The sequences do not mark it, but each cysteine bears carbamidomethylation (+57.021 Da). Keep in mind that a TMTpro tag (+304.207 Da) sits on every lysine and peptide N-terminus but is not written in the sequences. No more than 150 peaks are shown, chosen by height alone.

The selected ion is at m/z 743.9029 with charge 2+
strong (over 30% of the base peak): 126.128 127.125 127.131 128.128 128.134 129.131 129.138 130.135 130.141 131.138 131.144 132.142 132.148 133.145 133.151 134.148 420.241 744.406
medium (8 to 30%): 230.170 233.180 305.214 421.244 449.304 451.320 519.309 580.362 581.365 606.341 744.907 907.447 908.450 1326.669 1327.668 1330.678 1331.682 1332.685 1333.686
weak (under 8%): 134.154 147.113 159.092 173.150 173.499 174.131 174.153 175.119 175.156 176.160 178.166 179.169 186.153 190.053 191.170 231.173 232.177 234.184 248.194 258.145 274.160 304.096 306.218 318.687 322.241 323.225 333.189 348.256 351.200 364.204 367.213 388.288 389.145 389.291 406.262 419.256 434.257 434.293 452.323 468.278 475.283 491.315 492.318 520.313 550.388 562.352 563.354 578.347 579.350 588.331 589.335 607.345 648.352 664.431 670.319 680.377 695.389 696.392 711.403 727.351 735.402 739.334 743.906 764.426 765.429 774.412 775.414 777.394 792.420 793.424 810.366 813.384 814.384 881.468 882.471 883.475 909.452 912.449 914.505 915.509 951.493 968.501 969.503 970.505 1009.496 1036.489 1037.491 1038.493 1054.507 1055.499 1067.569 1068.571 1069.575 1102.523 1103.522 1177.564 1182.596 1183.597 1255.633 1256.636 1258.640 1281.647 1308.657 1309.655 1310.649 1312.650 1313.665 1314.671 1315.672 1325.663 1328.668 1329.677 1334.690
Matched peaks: 128.134: tag reporter; 127.131: tag reporter; 132.148: tag reporter; 129.131: tag reporter; 130.141: tag reporter; 133.151: tag reporter; 133.145: tag reporter; 130.135: tag reporter; 131.144: tag reporter; 129.138: tag reporter; 131.138: tag reporter; 128.128: tag reporter; 134.148: tag reporter; 132.142: tag reporter; 126.128: tag reporter; 127.125: tag reporter; 420.241: b1; 451.320: y1; 580.362: y2; 305.214: tag ion; 519.309: b2; 606.341: b3; 581.365: y2 isotope; 421.244: b1 isotope; 907.447: b5; 695.389: y3; 607.345: b3 isotope; 452.323: y1 isotope; 520.313: b2 isotope; 696.392: y3 isotope; 491.315: a2; 562.352: y2-H2O; 968.501: y5; 881.468: y4; 792.420: b4; 1036.489: b6; 306.218: tag ion isotope; 764.426: a4; 492.318: a2 isotope; 588.331: b3-H2O; 1067.569: y6; 578.347: a3; 743.906: p^2+; 134.154: tag reporter; 579.350: a3 isotope; 159.092: Imm-W; 389.145: internal SWD; 563.354: y2-H2O isotope; 434.293: y1-NH3; 774.412: b4-H2O
Proposed sequence: DVSWDEK
ID confidence: near certain
Lower-ranked matches: none found
Modifications: only the fixed ones | Elemental formula: C54[13C]14H105N11[15N]4O21 | Backbone bonds with an ion: 6 of 6 | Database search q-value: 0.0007 | Measured neutral mass: 1485.791 Da | Order taken from the database: none

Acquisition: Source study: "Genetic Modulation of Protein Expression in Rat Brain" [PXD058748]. The sample was obtained from Rattus norvegicus. Experimental condition: material: whole brain. The peptides result from digestion with trypsin. MS/MS on Orbitrap Fusion, fragmentation by HCD.